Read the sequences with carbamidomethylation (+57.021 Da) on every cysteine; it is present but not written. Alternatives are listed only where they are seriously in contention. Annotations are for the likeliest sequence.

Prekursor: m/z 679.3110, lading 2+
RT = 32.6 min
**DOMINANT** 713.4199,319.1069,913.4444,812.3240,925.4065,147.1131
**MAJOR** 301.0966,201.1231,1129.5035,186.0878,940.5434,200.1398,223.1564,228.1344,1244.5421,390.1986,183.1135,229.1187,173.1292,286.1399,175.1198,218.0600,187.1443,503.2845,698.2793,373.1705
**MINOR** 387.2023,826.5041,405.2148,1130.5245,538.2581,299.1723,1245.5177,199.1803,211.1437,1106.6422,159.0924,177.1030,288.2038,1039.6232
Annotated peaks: y1 at 147.11, y4 at 538.26, y5 at 698.28, y6 at 812.32, y7 at 925.41, y9 at 1129.50, y10 at 1244.54, b2 at 229.12, b3 at 286.14, y3-H2O at 373.17, a2 at 201.12
Candidate: LDGFLNCFEDK
Match confidence: very strong
Mods: only the fixed ones
Molecular formula: C60H88N14O20S
Calculated mass: 1356.6020 Da
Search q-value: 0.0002
Residues whose order the peaks leave open: F8-D10

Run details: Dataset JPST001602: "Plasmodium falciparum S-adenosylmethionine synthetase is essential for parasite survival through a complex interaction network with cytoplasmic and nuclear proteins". Conditions of this sample: organism: Plasmodium falciparum; strain: NF54; extract: streptavidin pull-down of biotinylated proteins; method: nanoLC-MS/MS Orbitrap Exploris 480 DDA positive mode. The digesting enzyme was trypsin. For these spectra the fragmentation method was HCD.